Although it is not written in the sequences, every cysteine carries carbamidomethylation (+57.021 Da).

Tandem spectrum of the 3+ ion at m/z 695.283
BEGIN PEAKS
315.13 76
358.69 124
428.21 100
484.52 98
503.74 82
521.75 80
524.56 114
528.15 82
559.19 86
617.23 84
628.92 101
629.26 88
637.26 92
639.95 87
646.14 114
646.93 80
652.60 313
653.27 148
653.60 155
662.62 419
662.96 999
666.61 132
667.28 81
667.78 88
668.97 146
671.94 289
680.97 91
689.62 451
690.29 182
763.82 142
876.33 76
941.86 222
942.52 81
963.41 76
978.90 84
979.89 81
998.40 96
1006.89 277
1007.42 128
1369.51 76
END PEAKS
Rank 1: AGAEDDEEKGEGT(ph)PREEGK (prob. 0.60)
Neutral mass: 2082.827 Da
Fragment annotation: 428.21 -> y8-H3PO4^2; 559.19 -> b6; 652.60 -> y17^3; 662.62 -> precursor-H3PO4^3; 689.62 -> precursor-NH3^3; 690.29 -> y12-NH3^2; 876.33 -> b16^2; 998.40 -> y18-NH3^2; 1006.89 -> y18^2

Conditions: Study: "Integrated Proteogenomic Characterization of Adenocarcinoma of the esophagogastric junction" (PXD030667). The sample material stems from Homo sapiens. Protease for the digest: trypsin. Instrument = autoflex.